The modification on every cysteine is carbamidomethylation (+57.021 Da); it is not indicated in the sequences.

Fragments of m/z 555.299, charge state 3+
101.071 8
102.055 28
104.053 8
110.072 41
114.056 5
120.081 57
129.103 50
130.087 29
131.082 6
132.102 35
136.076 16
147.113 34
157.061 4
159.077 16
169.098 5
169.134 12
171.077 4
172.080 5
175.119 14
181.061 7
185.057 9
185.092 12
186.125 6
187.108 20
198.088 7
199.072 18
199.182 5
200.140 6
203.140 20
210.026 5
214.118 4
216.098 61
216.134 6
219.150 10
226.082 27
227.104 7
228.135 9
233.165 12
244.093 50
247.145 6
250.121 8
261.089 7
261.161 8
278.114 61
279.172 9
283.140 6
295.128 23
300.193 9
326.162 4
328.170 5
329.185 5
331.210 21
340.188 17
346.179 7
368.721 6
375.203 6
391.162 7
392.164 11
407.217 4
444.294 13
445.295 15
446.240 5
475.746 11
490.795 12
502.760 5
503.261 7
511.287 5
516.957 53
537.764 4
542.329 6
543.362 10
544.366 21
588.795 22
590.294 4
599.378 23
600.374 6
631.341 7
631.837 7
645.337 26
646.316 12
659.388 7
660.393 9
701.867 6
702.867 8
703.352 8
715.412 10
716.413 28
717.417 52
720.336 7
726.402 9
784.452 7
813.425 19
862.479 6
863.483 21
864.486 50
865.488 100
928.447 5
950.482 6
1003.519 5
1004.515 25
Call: DPPRVTFDHPELIK
Match confidence: highly likely
Mods: none
Calculated monoisotopic mass: 1662.8730 Da
Intensity explained: 25%
Bonds covered: 7 of 13
Precursor neutral mass: 1662.875 Da
Fragment assignments: immonium E = 102.055, immonium H = 110.072, immonium F = 120.081, y1-H2O = 129.103, y1-NH3 = 130.087, y1 = 147.113, a2 = 185.092, y5^2 = 300.193, y6^2 = 368.721, b7^2 = 407.217, y13^3 = 516.957, y5 = 599.378, b11^2 = 646.316, y12^2 = 726.402, b7 = 813.425, b8 = 928.447

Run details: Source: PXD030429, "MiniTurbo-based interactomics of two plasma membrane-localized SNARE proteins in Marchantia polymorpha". Species sampled: Marchantia polymorpha. The peptides result from digestion with trypsin. Spectra from Q Exactive, fragmentation method HCD.